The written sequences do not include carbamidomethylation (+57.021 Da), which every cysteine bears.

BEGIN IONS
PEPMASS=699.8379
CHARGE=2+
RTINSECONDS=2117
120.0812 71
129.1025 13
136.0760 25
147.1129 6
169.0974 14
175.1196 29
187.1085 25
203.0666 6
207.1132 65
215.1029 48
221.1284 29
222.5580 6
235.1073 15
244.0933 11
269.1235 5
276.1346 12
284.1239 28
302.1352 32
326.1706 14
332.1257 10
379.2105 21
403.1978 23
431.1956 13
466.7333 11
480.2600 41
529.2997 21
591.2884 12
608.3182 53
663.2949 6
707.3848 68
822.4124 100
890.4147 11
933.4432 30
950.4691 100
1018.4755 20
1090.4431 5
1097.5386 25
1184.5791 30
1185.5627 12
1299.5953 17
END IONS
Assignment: VDSFQDVQTGFR (99%)
Modifications: none
Matched intensity: 82%
Bond coverage: 10 of 11
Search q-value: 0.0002
Order not shown by the fragments: G10-F11
Assigned peaks:
120.0812: imm(F)
175.1196: y1
187.1085: a2
203.0666: internal-DS
207.1132: internal-SF-CO
215.1029: b2
235.1073: internal-SF
244.0933: internal-QD
276.1346: internal-FQ
284.1239: b3-H2O
302.1352: b3
379.2105: y3
403.1978: y7-NH3++
431.1956: b4-H2O
466.7333: y8-H2O++
480.2600: y4
591.2884: y5-NH3
608.3182: y5
707.3848: y6
822.4124: y7
933.4432: y8-NH3
950.4691: y8
1097.5386: y9
1184.5791: y10
1299.5953: y11

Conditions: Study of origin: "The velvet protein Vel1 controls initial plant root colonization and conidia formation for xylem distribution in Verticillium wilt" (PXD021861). Sample species: Verticillium dahliae JR2. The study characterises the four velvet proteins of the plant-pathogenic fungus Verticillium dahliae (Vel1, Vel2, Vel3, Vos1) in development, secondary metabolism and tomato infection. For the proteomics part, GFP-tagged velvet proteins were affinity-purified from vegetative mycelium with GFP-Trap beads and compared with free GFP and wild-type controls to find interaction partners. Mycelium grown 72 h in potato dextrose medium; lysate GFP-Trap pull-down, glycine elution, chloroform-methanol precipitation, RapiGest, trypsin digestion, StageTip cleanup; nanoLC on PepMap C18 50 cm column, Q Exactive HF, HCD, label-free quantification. The sample: strain: JR2; material: vegetative mycelium; medium: potato dextrose medium; time: 72 h growth; extract: GFP-Trap affinity pull-down eluate. The peptides result from digestion with trypsin. For these measurements the instrument was Q Exactive HF and fragmentation was done by HCD.